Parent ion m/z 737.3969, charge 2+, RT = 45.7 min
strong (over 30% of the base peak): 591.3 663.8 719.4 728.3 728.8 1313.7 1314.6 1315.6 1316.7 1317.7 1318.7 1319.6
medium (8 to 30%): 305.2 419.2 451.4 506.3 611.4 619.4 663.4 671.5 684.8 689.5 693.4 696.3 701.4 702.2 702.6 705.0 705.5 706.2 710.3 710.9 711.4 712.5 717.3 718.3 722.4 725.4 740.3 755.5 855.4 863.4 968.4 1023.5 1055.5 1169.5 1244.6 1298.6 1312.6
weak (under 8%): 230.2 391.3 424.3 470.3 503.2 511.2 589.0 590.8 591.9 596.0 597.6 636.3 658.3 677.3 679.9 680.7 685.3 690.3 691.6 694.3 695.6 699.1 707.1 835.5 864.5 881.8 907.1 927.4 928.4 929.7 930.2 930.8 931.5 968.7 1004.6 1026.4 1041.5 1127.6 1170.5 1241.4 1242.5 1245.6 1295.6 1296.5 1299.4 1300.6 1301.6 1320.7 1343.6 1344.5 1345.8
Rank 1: (tmtpro)-NSIDEC(cam)K(tmtpro)
Posterior probability: 99%
Modifications: a TMTpro tag on the N-terminus, carbamidomethylation on C6 and a TMTpro tag on K7
Formula: C49[13C]14H106N12[15N]4O21S
Bond coverage: 6 of 6
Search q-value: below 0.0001
Residues the ladder does not order: none
Peak labels: 728.8 [precursor-H2O²⁺], 591.3 [a3], 619.4 [b3], 1055.5 [y6], 855.4 [y4], 611.4 [y2], 717.3 [b4-NH3], 722.4 [y3-H2O], 451.4 [y1], 740.3 [y3], 506.3 [b2], 863.4 [b5], 419.2 [b1], 1023.5 [b6], 718.3 [b4-NH3 isotope], 968.4 [y5], 864.5 [b5 isotope], 391.3 [a1]

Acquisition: The sample is from Streptomyces formicae. Sample details: material: whole-cell biomass; medium: SFM agar; time: 5 days growth. Proteins were cut into peptides with trypsin. Instrument: Orbitrap Eclipse, CID. Expect fragment mass errors of up to 0.5 m/z.